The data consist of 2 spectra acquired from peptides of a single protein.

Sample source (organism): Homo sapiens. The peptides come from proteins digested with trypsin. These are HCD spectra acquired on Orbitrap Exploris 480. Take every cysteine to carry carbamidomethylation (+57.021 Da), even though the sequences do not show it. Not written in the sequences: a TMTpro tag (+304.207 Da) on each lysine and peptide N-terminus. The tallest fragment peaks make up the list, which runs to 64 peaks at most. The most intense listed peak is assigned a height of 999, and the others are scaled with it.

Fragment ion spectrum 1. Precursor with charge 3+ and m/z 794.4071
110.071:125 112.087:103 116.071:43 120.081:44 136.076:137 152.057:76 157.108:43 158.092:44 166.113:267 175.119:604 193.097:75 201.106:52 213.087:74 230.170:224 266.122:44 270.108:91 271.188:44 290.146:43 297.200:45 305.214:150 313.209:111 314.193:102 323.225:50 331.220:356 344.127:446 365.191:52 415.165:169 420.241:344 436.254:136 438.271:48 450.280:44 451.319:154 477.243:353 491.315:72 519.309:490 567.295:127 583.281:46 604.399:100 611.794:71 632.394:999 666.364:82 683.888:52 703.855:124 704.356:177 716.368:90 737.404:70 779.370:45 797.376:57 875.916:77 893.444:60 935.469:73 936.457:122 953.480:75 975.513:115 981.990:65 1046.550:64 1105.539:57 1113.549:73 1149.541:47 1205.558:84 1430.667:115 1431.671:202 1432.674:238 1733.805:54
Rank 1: DVIPMDALGPDGYSTVDRR
Match probability: 99%
Assigned peaks: Imm-R-NH3 = 112.087 | Imm-Y = 136.076 | y1-H2O = 157.108 | y1-NH3 = 158.092 | y2²⁺ = 166.113 | y1 = 175.119 | PD internal = 213.087 | GPD internal = 270.108 | tag ion = 305.214 | y2-H2O = 313.209 | y2-NH3 = 314.193 | y2 = 331.220 | PMD internal = 344.127 | PMDA internal = 415.165 | b1 = 420.241 | y8²⁺ = 477.243 | a2 = 491.315 | b2 = 519.309 | y10²⁺ = 583.281 | a3 = 604.399 | y11²⁺ = 611.794 | b3 = 632.394 | y13²⁺ = 703.855 | y13²⁺+i = 704.356 | y6-NH3 = 716.368 | y8-H2O = 935.469 | y8-NH3 = 936.457 | y8 = 953.480 | b6 = 975.513 | b7 = 1046.550 | y11-NH3 = 1205.558

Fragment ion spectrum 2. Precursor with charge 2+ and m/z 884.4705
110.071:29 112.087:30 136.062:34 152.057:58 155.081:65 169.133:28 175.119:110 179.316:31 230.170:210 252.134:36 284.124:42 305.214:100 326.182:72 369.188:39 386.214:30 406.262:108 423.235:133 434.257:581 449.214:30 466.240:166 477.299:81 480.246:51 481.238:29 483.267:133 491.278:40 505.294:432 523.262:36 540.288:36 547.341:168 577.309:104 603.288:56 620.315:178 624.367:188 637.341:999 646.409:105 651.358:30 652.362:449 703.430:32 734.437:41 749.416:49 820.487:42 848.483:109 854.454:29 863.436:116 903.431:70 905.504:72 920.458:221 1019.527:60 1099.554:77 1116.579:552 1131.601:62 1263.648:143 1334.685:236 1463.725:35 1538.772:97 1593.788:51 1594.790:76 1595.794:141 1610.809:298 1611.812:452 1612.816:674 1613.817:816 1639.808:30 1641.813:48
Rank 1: EAFPVGPEPGPPGGR
Match probability: 99%
Assigned peaks: Imm-R-NH3 = 112.087 | GP internal = 155.081 | y1 = 175.119 | PGP internal = 252.134 | GPE internal = 284.124 | tag ion = 305.214 | y4-NH3 = 369.188 | y4 = 386.214 | a1 = 406.262 | b1 = 434.257 | y5-NH3 = 466.240 | a2 = 477.299 | PVGPE internal = 480.246 | y5 = 483.267 | b2 = 505.294 | y6-NH3 = 523.262 | y6 = 540.288 | y7-NH3 = 620.315 | a3 = 624.367 | y7 = 637.341 | b3 = 652.362 | b4 = 749.416 | a5 = 820.487 | b5 = 848.483 | y9 = 863.436 | y10-NH3 = 903.431 | b6 = 905.504 | y10 = 920.458 | y11 = 1019.527 | y12-NH3 = 1099.554 | y12 = 1116.579 | b8 = 1131.601 | y13 = 1263.648 | y14 = 1334.685

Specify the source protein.
Splicing regulator ARVCF (ARVCF, O00192).

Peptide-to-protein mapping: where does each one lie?
EAFPVGPEPGPPGGR (234-248), DVIPMDALGPDGYSTVDRR (889-907).

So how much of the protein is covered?
They cover 4% of the protein, 34 of its 962 residues.